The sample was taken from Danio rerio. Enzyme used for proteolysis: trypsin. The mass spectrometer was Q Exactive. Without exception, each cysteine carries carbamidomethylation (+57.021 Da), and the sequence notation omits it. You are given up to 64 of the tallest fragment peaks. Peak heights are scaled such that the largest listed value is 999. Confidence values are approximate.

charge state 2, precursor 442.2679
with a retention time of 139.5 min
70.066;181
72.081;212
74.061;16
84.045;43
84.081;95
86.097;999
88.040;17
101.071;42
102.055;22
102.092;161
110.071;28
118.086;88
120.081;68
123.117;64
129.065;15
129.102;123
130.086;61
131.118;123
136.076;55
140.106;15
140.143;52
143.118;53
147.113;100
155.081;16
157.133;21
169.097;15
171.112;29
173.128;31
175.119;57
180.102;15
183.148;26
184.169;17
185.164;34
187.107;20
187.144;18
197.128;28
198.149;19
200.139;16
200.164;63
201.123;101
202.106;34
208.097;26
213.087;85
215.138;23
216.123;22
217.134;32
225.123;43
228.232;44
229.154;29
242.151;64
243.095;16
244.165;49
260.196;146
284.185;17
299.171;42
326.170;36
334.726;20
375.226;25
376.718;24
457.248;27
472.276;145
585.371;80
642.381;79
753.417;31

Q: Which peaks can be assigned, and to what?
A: y1 (147.113), y2 (260.196), y3 (375.226), y4 (472.276), y6 (642.381), b2 (242.151), b3 (299.171), y1-H2O (129.102), y1-NH3 (130.086), y7-NH3 (753.417), y7-H2O(2+) (376.718), b2-NH3 (225.123), internal-GL-CO (143.118), internal-GL (171.112), internal-PD (213.087), internal-LPD (326.170), imm P (70.066), imm Q-NH3 (84.045), imm K-NH3 (84.081), imm L/I (86.097), imm D (88.040), imm Q (101.071)

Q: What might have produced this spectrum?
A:
1. LQGLPDLK | 99%

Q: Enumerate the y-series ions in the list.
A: y1, y2, y3, y4 and y6.

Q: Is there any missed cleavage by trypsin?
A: None were missed.